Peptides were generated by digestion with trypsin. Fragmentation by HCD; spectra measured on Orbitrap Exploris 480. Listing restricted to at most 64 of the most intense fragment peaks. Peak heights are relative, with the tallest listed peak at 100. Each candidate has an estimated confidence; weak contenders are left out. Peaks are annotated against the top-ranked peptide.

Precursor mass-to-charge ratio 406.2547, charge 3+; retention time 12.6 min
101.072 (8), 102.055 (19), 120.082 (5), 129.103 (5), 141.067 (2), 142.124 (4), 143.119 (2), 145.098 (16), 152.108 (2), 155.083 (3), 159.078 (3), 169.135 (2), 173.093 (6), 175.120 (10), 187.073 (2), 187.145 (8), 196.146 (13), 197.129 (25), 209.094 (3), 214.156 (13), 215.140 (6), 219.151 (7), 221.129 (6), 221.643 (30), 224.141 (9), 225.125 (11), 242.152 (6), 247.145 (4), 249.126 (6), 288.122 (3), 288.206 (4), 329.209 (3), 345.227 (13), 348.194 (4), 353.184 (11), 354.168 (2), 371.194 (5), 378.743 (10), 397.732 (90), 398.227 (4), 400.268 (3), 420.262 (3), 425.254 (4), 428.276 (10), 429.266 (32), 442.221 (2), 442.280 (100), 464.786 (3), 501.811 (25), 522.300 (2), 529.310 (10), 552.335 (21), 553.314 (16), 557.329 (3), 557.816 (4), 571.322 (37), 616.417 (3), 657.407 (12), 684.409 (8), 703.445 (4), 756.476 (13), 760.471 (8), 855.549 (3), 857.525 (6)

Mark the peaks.
175.120: y1+
400.268: y3+
529.310: y4+
657.407: y5+
329.209: y5++
756.476: y6+
378.743: y6++
855.549: y7+
428.276: y7++
501.811: y8++
552.335: y9++
215.140: b2+
197.129: b2-H2O+
464.786: b8-NH3++
187.145: a2+
348.194: TFV internal
102.055: imm. E
120.082: imm. F

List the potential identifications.
LTFVVKEKPR (high, 99%)
Looks chimeric with: TADAPGSSIKLR/3 at m/z 405.90, with b2+ 173.093, b3+ 288.122, y2+ 288.206, y5+ 616.417, y6+ 703.445, y7+ 760.471, y8+ 857.525